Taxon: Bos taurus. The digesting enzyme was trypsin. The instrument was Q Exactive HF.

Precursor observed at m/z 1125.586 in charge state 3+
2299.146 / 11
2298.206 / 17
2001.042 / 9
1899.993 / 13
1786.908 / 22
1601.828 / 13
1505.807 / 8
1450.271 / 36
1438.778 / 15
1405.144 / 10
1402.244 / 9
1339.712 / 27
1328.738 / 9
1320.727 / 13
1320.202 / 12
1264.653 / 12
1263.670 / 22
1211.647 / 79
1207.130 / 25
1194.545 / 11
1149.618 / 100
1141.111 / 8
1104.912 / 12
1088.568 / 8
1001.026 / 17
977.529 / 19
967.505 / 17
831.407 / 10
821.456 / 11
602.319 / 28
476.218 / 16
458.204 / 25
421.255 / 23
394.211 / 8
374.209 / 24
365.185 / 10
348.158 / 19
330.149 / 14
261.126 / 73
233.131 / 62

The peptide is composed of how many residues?
30 amino acid residues.

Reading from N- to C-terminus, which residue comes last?
It is arginine (R).

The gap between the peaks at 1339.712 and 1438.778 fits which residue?
Subtraction gives 99.066, which matches the residue mass of valine (V) (99.068).

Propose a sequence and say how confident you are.
M[Oxidation]LSQPYLLDPSITLGQYVQPHGVSVVDFVR
Confidence: confident, 99%

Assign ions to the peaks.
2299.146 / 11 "unknown"
2298.206 / 17 "y21"
2001.042 / 9 "y18"
1899.993 / 13 "y17"
1786.908 / 22 "y16"
1601.828 / 13 "y14"
1505.807 / 8 "y27-17(2+)"
1450.271 / 36 "y26(2+)"
1438.778 / 15 "y13"
1405.144 / 10 "unknown"
1402.244 / 9 "unknown"
1339.712 / 27 "y12"
1328.738 / 9 "unknown"
1320.727 / 13 "unknown"
1320.202 / 12 "y24(2+)"
1264.653 / 12 "unknown"
1263.670 / 22 "y23(2+)"
1211.647 / 79 "y11"
1207.130 / 25 "y22(2+)"
1194.545 / 11 "unknown"
1149.618 / 100 "y21(2+)"
1141.111 / 8 "y21-17(2+)"
1104.912 / 12 "unknown"
1088.568 / 8 "unknown"
1001.026 / 17 "y18(2+)"
977.529 / 19 "y9"
967.505 / 17 "unknown"
831.407 / 10 "b7-18"
821.456 / 11 "y7"
602.319 / 28 "int PYLLD"
476.218 / 16 "b4"
458.204 / 25 "b4-18"
421.255 / 23 "y3"
394.211 / 8 "unknown"
374.209 / 24 "int PYL"
365.185 / 10 "unknown"
348.158 / 19 "b3"
330.149 / 14 "b3-18"
261.126 / 73 "b2"
233.131 / 62 "a2"

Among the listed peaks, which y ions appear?
y3, y7, y9, y11, y12, y13, y14, y16, y17, y18, y21, y22, y23, y24 and y26.

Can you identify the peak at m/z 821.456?
The peak at m/z 821.456 is y7: the last 7 residues (SVVDFVR), charge 1+.